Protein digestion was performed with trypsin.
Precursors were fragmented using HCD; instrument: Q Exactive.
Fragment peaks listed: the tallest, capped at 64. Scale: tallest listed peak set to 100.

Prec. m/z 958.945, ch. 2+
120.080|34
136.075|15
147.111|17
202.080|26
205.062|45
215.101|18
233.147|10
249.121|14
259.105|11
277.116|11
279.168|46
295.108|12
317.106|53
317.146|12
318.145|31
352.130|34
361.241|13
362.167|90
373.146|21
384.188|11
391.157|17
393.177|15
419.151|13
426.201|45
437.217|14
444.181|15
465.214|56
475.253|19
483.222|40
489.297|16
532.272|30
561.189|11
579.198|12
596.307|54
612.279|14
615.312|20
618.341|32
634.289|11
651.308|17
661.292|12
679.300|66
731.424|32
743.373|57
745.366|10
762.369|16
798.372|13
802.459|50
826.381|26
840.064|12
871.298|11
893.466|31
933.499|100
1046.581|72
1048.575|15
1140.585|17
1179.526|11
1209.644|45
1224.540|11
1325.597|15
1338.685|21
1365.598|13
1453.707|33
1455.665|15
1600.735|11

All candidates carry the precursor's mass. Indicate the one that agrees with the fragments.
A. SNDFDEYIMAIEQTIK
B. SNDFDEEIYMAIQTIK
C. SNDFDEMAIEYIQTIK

Answer: A (SNDFDEYIMAIEQTIK). Matches (b and y ions) = 15 for A, 9 for B and 9 for C.

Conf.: almost certain, 99%
Peak identities: {"120.080": "imm F", "136.075": "imm Y", "147.111": "y1", "202.080": "b2", "317.106": "b3", "361.241": "y3", "489.297": "y4", "561.189": "b5-H2O", "579.198": "b5", "618.341": "y5", "731.424": "y6", "802.459": "y7", "871.298": "b7", "933.499": "y8", "1046.581": "y9", "1209.644": "y10", "1338.685": "y11", "1453.707": "y12"}